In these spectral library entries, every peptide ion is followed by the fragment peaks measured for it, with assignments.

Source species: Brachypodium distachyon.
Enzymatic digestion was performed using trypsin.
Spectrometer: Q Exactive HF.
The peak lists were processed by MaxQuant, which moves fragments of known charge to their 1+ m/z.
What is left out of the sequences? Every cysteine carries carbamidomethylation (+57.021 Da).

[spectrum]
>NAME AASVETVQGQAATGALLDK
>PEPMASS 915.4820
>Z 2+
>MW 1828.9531
Peak m/z,height,annotation
110.072,5,
115.087,9,a2+
129.102,20,y1-H2O+
136.076,16,
143.082,11,b2+
147.113,14,y1+
151.049,5,
159.113,15,internal-SV-CO
175.119,48,
187.107,11,internal-SV
201.124,12,internal-TV
212.103,29,b3-H2O+
213.086,9,
230.115,24,b3+
233.166,5,
240.018,5,
240.098,6,
240.134,5,
262.140,29,y2+
266.151,6,
283.176,11,
301.185,8,a4+
303.173,6,
311.172,43,b4-H2O+
329.182,16,b4+
330.168,9,internal-VET
337.149,5,
345.223,28,
375.224,20,y3+
383.213,17,
387.191,8,
394.209,6,
399.190,14,
399.935,5,
414.234,6,
440.217,8,b5-H2O+
452.213,6,
458.233,6,b5+
488.307,19,y4+
492.258,10,
493.276,10,
498.251,10,
512.259,5,
523.244,11,
541.265,35,b6-H2O+
551.292,6,
559.271,12,b6+
569.288,9,
616.365,20,y6+
622.302,9,
623.321,8,
640.329,23,b7-H2O+
658.336,9,b7+
717.411,29,y7+
718.297,6,
720.352,20,
768.386,5,b8-H2O+
776.412,24,
788.446,27,y8+
799.433,15,
800.447,9,
809.379,12,
859.493,29,y9+
882.455,17,
883.464,33,
897.446,23,
924.456,6,
941.212,6,
987.554,11,y10+
1044.567,100,y11+
1155.602,43,y12-NH3+
1172.627,59,y12+
1173.616,36,
1262.657,7,
1271.687,30,y13+
1372.732,43,y14+
1501.759,20,y15+
Certainty: almost certain, 99%